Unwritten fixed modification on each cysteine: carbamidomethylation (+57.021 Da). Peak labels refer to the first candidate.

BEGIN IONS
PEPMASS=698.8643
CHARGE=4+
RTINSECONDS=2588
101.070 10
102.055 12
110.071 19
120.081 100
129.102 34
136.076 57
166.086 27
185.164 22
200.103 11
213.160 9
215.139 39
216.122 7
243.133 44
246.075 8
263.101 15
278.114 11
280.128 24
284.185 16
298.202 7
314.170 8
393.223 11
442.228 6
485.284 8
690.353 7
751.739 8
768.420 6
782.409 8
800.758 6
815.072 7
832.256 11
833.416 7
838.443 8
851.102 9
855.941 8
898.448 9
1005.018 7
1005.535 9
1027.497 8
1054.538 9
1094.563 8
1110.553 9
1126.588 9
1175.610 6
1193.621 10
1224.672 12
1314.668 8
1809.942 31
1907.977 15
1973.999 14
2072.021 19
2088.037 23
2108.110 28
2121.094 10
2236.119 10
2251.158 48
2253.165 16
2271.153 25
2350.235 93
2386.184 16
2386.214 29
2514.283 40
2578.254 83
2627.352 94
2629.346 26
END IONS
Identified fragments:
101.070: immonium Q
102.055: immonium E
120.081: immonium F
136.076: immonium Y
166.086: y1
200.103: internal-AQ
215.139: a2
243.133: b2
263.101: y2-NH3
278.114: internal-YN
280.128: y2
314.170: b3
442.228: b4
838.443: b22+++
1005.018: y16++
1027.497: b10
1126.588: y19++
1175.610: b21++
2121.094: y17-NH3
2251.158: b20
2350.235: b21
2627.352: b23
Peptide call: IEAQVGGEKDLRRAKDINQEVYNF (confidence 0.90)
Mods: none | Formula: C121H194N36O40 | Calculated mass: 2791.4253 Da | Bond coverage: 10 of 23 | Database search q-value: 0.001

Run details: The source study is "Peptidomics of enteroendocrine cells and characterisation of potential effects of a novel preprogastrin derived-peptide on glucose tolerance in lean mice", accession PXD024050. The material is from Mus musculus. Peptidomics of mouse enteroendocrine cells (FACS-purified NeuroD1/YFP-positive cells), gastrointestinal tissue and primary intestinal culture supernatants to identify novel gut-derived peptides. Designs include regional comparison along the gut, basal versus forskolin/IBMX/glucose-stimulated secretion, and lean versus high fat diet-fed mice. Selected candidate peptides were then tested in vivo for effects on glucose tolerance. The peptides under study were measured in the absence of a protease digestion step. MS/MS acquired on Q Exactive.